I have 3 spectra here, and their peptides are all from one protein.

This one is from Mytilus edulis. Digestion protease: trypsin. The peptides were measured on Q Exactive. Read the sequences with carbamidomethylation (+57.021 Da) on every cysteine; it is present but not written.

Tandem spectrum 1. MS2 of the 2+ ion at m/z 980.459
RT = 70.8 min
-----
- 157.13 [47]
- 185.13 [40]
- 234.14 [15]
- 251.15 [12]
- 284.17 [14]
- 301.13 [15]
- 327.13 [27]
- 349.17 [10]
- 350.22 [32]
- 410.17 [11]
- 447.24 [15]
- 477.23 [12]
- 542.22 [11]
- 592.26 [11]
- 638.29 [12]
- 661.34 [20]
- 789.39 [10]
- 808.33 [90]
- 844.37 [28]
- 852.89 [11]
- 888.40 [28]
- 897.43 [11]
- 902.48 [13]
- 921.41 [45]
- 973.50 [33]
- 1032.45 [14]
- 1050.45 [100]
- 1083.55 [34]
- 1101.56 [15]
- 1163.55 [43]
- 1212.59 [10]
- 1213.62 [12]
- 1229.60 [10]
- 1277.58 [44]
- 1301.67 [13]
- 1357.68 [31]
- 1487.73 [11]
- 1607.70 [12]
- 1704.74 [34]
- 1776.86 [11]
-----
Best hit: AIAPDNTNIEISEDQDSK
Reliability: very strong
Not ruled out: none
Explained peaks: {"y2": 234.14, "y3": 349.17, "y4": 477.23, "y5": 592.26, "y7": 808.33, "y8": 921.41, "y9": 1050.45, "y10": 1163.55, "y11": 1277.58, "y14": 1607.70, "y15": 1704.74, "y15 2+": 852.89, "y16 2+": 888.40, "b2": 185.13, "y9-H2O": 1032.45, "y15-NH3 2+": 844.37, "a2": 157.13, "PDN internal": 327.13, "PDNTN internal": 542.22}

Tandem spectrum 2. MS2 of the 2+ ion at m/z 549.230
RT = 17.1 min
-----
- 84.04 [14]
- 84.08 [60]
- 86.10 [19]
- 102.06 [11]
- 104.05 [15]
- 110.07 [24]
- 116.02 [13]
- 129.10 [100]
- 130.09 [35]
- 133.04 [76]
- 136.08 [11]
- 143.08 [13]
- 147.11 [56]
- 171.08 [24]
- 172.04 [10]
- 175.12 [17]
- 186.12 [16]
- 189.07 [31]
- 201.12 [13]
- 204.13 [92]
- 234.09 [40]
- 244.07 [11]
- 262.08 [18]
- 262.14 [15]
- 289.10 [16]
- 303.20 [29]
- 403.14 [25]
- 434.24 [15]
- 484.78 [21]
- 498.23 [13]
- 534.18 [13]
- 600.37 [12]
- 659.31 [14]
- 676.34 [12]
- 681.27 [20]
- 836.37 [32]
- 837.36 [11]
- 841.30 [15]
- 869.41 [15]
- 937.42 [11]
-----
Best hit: CTCQNMVGK
Reliability: very strong
Not ruled out: none
Explained peaks: {"y1": 147.11, "y2": 204.13, "y3": 303.20, "y4": 434.24, "y6": 676.34, "y7": 836.37, "y8": 937.42, "b2": 262.08, "y1-H2O": 129.10, "y1-NH3": 130.09, "y2-H2O": 186.12, "y6-NH3": 659.31, "b2-H2O": 244.07, "a1": 133.04, "a2": 234.09, "CQ internal": 289.10, "CQN internal": 403.14, "CQNM internal": 534.18, "imm. Q-NH3": 84.04, "imm. K-NH3": 84.08, "imm. M": 104.05}

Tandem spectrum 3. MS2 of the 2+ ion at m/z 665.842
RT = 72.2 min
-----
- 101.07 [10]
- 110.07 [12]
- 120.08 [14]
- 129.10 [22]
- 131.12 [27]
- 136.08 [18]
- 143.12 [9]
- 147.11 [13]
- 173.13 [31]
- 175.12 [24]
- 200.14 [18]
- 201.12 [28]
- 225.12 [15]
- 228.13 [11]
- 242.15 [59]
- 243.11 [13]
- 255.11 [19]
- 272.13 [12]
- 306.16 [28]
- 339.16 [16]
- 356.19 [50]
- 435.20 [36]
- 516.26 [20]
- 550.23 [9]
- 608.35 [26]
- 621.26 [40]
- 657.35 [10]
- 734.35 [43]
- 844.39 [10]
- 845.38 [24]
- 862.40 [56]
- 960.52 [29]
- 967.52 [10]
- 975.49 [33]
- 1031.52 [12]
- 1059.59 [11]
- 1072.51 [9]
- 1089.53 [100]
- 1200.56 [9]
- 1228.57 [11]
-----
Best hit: IQNIQIADEMR
Reliability: very strong
Not ruled out: none
Explained peaks: {"y1": 175.12, "y2": 306.16, "y3": 435.20, "y4": 550.23, "y5": 621.26, "y6": 734.35, "y7": 862.40, "y8": 975.49, "y9": 1089.53, "b2": 242.15, "b3": 356.19, "y7-H2O": 844.39, "y7-NH3": 845.38, "y9-NH3": 1072.51, "y10-NH3": 1200.56, "b2-NH3": 225.12, "b3-NH3": 339.16, "NI-CO internal": 200.14, "NI internal": 228.13, "QN internal": 243.11, "imm. Q": 101.07}

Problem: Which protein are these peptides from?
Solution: Ig-like domain-containing protein (MEDL_45308, A0A8S3TS56).

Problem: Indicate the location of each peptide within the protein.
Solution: AIAPDNTNIEISEDQDSK (67-84), IQNIQIADEMR (103-113), CTCQNMVGK (208-216).

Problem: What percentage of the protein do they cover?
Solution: Coverage 10% (38/365 residues).